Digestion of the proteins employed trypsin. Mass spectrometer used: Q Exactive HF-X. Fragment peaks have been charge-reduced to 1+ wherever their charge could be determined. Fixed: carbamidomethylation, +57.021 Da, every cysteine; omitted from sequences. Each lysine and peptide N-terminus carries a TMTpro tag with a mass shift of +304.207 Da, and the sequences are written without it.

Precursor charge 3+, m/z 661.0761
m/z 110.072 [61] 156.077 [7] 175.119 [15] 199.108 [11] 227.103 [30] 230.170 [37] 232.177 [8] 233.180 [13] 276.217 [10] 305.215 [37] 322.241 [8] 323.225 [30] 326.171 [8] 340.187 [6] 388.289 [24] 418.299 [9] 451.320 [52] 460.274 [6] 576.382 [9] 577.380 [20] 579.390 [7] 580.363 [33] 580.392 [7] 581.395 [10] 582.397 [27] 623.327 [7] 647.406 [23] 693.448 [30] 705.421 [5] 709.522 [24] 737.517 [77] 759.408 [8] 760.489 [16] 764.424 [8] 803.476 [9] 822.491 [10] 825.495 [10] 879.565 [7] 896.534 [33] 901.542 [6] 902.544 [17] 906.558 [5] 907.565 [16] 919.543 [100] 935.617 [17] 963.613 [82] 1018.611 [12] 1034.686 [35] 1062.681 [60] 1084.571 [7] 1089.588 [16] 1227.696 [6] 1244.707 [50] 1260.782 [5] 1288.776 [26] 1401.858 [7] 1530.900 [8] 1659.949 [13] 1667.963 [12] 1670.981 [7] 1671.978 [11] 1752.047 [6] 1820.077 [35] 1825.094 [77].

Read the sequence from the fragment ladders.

Neutral precursor mass: 1980.206 Da, from m/z 661.0761 at charge 3+.

The y-ion series, read from the C-terminus, with a start of 19.018 (water plus a proton):
y1 451.320: +432.302 = K(+304.21)
y2 580.363: +129.043 = E
y3 693.448: +113.085 = L/I
y4 822.491: +129.043 = E
y5 919.543: +97.052 = P
y6 1018.611: +99.068 = V
y8 1244.707: +226.096 = possibly E + P
From the final y ion to the whole peptide (MH+): 736.51 = K(+304.21) with the terminal +304.21

We read the b series from the N-terminus, starting from a proton (1.007):
b1 737.517: +736.510 = K(+304.21) with the terminal +304.21
b3 963.613: +226.096 = possibly E + P
b4 1062.681: +99.068 = V
b6 1288.776: +226.095 = possibly E + P
b7 1401.858: +113.082 = L/I
b8 1530.900: +129.042 = E
Last b ion to MH+ minus water: 432.30 = K(+304.21)

Combined: K(226.096 Da)VPELEK. These steps give only the mass of each gap. L stands for leucine or isoleucine, which have the same mass.

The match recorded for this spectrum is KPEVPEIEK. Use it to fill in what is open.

226.096: PE, 226.095 by calculation
The whole peptide comes to 1980.208 Da, against 1980.206 measured.

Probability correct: 99%
Peak annotations: 451.320 = y1 +K | 580.363 = y2 +E | 693.448 = y3 +I | 822.491 = y4 +E | 919.543 = y5 +P | 460.274 = y5++ | 1018.611 = y6 +V | 1244.707 = y8 +PE | 737.517 = b1 +K | 963.613 = b3 +PE | 1062.681 = b4 +V | 1288.776 = b6 +PE | 1401.858 = b7 +I | 1530.900 = b8 +E | 709.522 = a1 | 935.617 = a3 | 1034.686 = a4 | 1260.782 = a6 | 199.108 = internal-PE-CO | 227.103 = internal-PE | 326.171 = internal-PEV | 340.187 = internal-PEI | 305.215 = tag ion